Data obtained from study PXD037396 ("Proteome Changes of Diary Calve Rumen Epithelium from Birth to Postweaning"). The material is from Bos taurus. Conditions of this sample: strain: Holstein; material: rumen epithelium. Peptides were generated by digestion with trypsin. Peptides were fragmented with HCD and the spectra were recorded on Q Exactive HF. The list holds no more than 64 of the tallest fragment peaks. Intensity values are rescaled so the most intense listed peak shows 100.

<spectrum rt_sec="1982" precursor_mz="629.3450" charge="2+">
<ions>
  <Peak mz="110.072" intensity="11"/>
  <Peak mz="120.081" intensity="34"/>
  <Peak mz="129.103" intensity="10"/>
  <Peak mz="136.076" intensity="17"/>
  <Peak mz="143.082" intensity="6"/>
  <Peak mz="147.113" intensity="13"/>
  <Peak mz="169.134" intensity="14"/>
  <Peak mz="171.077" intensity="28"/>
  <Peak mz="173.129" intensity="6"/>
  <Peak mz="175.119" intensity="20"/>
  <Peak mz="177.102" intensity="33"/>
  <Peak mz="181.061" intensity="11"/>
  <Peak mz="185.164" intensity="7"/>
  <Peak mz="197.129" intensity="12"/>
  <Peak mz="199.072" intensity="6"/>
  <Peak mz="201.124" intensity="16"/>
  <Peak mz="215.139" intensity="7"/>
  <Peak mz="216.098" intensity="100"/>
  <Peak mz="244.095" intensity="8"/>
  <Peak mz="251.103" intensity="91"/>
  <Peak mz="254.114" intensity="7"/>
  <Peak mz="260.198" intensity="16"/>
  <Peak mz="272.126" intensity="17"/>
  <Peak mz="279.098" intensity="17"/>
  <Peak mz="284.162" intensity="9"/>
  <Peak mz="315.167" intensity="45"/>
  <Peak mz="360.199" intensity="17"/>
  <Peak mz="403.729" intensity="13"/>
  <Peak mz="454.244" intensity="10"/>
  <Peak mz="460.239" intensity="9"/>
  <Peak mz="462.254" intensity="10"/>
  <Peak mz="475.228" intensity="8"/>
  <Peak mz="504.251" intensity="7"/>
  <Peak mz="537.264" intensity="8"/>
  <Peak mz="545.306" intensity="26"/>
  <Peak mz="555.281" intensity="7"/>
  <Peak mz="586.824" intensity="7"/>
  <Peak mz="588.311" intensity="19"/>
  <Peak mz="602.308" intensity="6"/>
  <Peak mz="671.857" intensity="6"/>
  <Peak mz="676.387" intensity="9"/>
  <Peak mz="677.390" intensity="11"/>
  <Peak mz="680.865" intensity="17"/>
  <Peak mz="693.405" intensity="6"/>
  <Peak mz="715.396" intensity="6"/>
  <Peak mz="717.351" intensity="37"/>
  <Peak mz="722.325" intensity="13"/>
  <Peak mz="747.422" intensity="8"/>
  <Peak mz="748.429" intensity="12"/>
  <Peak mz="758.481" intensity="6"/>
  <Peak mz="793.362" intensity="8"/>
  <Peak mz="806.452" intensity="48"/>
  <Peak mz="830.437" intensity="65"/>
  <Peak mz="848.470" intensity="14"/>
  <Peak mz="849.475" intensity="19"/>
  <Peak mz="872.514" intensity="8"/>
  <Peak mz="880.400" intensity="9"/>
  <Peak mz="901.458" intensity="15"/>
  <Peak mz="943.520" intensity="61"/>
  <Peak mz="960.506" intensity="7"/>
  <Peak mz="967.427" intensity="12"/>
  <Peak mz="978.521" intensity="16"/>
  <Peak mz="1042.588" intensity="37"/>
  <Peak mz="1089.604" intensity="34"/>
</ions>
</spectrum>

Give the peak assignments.
175.12: y_1 +R; 360.20: y_3 +NA; 475.23: y_4 +D; 588.31: y_5 +I; 717.35: y_6 +E; 830.44: y_7 +L; 943.52: y_8 +I; 1042.59: y_9 +V; 216.10: b_2 +SQ; 315.17: b_3 +V; 199.07: b_2-NH3

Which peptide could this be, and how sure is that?
SQVILEIDNAR
Match probability: 99%

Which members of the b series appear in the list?
b2 and b3.